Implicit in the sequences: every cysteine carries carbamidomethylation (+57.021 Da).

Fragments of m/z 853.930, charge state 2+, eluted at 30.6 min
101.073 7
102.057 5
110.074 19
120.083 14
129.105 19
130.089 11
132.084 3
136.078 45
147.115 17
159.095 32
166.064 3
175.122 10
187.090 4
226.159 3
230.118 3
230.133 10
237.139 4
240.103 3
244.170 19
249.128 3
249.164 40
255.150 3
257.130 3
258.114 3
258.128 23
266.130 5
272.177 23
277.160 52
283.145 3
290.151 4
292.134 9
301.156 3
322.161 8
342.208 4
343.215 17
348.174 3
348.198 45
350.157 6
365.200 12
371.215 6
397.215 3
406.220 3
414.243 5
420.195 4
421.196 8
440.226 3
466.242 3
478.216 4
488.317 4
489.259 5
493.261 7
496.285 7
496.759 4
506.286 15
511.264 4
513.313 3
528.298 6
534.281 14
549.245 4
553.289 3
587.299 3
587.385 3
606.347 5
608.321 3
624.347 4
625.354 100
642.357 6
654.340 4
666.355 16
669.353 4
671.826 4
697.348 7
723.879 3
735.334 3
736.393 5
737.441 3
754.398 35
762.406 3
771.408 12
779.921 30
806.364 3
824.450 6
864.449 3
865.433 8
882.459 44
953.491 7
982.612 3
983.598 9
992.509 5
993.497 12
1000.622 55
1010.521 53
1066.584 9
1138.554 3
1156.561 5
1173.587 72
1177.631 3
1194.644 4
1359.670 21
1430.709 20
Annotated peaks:
175.122 y1
272.177 y2
343.215 y3
528.298 y5
625.354 y6
277.160 b2
348.198 b3
534.281 b4
697.348 b5
255.150 y2-NH3
608.321 y6-NH3
249.164 a2
506.286 a4
669.353 a5
226.159 internal-KP
230.118 internal-Q(deam)Q-CO
230.133 internal-AW-CO
257.130 internal-GQA
258.114 internal-Q(deam)Q
258.128 internal-AW
283.145 internal-PGQ
322.161 internal-WY-CO
350.157 internal-WY
371.215 internal-LAW
421.196 internal-AWY
101.073 imm(Q)
136.078 imm(Y)
159.095 imm(W)
Assignment: YLAWYQ(deam)QKPGQAPR - low or YLAWYQQ(deam)KPGQAPR - very low or YLAWYQKQ(deam)PGQAPR - very low or YLAWYQQKPGQAPR isolated at M+1 - very low
Precursor neutral mass: 1705.845 Da

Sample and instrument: The sample comes from Homo sapiens. Conditions of this sample: material: blood plasma; clinical group: obesity; extract: undepleted plasma digest. The peptide ions were fragmented by HCD.